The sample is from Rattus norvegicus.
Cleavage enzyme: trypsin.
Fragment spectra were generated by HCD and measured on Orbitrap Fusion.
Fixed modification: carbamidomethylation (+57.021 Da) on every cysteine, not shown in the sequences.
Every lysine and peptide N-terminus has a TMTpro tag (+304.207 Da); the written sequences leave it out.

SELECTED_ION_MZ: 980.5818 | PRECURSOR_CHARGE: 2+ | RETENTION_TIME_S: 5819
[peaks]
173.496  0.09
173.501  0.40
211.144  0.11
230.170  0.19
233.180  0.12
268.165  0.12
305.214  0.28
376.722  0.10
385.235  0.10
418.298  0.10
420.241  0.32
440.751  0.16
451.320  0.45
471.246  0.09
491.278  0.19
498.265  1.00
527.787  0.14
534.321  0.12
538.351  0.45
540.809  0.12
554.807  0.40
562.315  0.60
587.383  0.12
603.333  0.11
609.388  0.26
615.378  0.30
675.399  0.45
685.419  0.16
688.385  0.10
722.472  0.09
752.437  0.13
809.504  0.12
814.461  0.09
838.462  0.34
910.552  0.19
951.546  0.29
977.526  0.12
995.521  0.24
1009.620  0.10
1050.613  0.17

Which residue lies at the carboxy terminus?
Lysine, symbol K.

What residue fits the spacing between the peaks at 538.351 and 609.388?
That is a gap of 71.037, so it matches alanine (A) (residue mass 71.037).

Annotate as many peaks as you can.
b3 = 562.32; y1 = 451.32; y2 = 538.35; b4 = 675.40; b5 = 838.46; b1 = 420.24; b6 = 951.55; tag ion = 305.21; y3 = 609.39; b2 = 491.28; y6 = 910.55; b7 = 1050.61; y5 = 809.50; a3 = 534.32; y7 = 1009.62; y4 = 722.47

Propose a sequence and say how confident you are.
DAAIYLVTSLASK
ID confidence: 99%
Other candidates: none found

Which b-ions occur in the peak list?
b1, b2, b3, b4, b5, b6 and b7.

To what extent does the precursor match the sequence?
The theoretical value, m/z 980.5842, yields a relative error of -2.4 ppm.